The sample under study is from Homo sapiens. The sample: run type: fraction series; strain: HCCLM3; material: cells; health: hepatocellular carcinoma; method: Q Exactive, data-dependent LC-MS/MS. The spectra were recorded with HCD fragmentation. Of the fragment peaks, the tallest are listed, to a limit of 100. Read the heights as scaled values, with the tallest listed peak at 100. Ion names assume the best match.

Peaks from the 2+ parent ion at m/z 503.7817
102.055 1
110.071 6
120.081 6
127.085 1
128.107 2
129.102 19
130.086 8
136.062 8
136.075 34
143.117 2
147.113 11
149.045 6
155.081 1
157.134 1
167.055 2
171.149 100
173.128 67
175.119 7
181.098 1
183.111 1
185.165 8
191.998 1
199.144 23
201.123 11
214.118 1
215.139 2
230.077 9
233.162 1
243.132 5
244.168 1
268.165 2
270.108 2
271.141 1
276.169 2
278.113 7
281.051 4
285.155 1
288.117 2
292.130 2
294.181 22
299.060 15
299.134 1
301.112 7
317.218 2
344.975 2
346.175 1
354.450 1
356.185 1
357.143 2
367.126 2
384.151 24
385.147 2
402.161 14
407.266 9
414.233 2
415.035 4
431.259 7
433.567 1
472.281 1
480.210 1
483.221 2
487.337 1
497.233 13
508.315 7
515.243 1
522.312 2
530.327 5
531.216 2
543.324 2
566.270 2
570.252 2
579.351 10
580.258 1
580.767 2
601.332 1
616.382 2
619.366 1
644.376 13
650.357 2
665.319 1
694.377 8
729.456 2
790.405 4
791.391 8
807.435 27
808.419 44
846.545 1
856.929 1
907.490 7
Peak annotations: 147.113 y1 +K; 294.181 y2 +F; 407.266 y3 +I; 508.315 y4 +T; 579.351 y5 +A; 694.377 y6 +D; 808.419 y7 +N; 907.490 y8 +V; 199.144 b2 +VV; 129.102 y1-H2O; 130.086 y1-NH3; 276.169 y2-H2O; 790.405 y7-H2O; 791.391 y7-NH3; 171.149 a2; 214.118 int. VN; 215.139 int. TI; 230.077 int. ND; 270.108 int. DAT-H2O; 288.117 int. DAT; 301.112 int. NDA; 402.161 int. NDAT; 120.081 Imm-F
Top hit: VVNDATIFK, 99%
Modified residues: none | Calculated monoisotopic mass: 1005.5495 Da | Bond coverage: 8 of 8 | From protein: Cullin-5 (CUL5, Q93034) | Residues: 376-384 | Taxon: Homo sapiens | Observed mass: 1005.549 Da | Stretches of unproven order: none